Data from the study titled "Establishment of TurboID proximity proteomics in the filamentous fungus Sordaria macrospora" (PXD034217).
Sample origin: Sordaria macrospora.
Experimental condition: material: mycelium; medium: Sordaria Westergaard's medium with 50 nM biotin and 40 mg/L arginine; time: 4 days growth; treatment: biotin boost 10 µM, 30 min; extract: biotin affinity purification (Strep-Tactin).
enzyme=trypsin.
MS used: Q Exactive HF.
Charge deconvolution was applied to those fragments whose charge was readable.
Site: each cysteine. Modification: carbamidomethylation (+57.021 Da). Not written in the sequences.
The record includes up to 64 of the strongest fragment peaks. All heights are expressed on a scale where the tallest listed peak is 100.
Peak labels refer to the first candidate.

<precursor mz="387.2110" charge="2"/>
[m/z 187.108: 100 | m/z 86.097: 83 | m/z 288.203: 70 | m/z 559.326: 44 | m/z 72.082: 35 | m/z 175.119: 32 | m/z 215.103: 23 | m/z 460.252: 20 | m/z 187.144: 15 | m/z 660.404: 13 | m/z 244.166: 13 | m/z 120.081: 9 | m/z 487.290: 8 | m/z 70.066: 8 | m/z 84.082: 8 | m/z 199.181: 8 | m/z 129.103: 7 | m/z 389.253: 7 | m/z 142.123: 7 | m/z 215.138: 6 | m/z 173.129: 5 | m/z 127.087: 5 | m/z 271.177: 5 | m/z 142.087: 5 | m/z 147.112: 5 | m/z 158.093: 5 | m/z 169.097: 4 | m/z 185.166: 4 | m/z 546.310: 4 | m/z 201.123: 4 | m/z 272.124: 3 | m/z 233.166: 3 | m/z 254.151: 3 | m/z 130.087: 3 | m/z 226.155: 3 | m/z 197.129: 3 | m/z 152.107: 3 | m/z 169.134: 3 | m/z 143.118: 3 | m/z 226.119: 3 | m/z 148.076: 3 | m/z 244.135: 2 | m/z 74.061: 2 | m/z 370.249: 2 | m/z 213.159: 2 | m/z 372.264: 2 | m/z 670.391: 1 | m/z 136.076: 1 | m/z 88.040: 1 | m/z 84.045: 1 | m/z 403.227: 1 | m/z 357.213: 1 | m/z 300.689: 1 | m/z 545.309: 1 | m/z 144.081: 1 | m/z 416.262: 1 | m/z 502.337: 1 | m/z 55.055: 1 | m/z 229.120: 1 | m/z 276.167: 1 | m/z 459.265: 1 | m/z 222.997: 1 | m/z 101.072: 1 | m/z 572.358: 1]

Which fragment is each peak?
72.082 V immonium, 86.097 L/I immonium, 88.040 a1, 158.093 y1-NH3, 175.119 y1, 187.108 a2, 201.123 internal DL-CO, 215.103 b2, 229.120 internal DL, 271.177 y2-NH3, 272.124 internal VGD, 288.203 y2, 403.227 y3, 460.252 y4, 559.326 y5

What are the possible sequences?
DVVGDLR
Posterior probability: 95%

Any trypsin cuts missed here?
None present.

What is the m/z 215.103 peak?
m/z 215.103, ion b2, the first 2 residues (DV), charge 1+.

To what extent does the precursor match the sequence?
The computed m/z is 387.2112; the error is therefore -0.6 ppm.

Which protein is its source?
F-actin-capping protein subunit beta (SMACR_05175, A0A8S8ZTX3), residues 257 to 263 (other genes whose proteins hold it: 1).